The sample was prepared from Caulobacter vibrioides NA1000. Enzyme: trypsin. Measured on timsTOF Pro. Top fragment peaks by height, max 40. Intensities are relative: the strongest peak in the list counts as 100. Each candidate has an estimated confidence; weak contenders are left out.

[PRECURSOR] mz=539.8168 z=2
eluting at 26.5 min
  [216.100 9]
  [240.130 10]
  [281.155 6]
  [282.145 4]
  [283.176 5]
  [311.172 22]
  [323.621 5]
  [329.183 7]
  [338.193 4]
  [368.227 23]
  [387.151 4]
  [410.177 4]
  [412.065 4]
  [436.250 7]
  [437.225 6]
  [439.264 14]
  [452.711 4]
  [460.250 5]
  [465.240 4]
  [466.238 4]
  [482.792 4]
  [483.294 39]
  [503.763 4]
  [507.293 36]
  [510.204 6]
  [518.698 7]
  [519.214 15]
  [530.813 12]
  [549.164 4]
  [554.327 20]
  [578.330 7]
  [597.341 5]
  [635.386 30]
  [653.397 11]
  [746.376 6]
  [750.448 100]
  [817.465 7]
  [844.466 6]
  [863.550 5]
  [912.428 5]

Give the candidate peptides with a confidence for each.
1. QSIPVAPAAKP	99%

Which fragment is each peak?
b2 = 216.10, b3-H2O = 311.17, b3 = 329.18, y5 = 483.29, b5-H2O = 507.29, prec-H2O++ = 530.81, y6 = 554.33, b6-H2O = 578.33, y7 = 653.40, y8 = 750.45, b9-H2O = 817.47, y9 = 863.55

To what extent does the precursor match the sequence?
Theory gives m/z 539.8164; the error is then +0.7 ppm.

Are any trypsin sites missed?
Missed sites: 0.

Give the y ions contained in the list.
y5, y6, y7, y8 and y9.